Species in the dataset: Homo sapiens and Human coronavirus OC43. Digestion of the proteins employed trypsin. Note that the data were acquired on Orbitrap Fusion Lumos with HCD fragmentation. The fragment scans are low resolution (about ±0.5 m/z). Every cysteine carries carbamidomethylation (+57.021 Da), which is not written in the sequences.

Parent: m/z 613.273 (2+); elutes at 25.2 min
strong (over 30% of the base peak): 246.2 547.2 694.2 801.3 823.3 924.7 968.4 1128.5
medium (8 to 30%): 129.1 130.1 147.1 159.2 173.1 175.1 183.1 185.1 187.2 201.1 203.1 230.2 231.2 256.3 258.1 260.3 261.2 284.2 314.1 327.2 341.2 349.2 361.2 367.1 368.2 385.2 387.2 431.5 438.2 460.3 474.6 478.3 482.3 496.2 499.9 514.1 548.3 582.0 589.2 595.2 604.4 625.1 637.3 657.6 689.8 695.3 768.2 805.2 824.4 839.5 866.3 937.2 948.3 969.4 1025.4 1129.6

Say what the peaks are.
y1 +K 147.1; y2 +I 260.3; y3 +T 361.2; y5 +FE 637.3; y7 +SD 839.5; y8 +E 968.4; y9 +C 1128.5; b2 +PC 258.1; b3 +E 387.2; b5 +SD 589.2; y1-H2O 129.1; y1-NH3 130.1; b8-H2O 948.3; a2 230.2; parent-H2O++ 604.4; y8 13C 969.4; y9 13C 1129.6

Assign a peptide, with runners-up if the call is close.
PCESDFETIK
Est. probability: 99%

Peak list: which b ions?
b2, b3 and b5.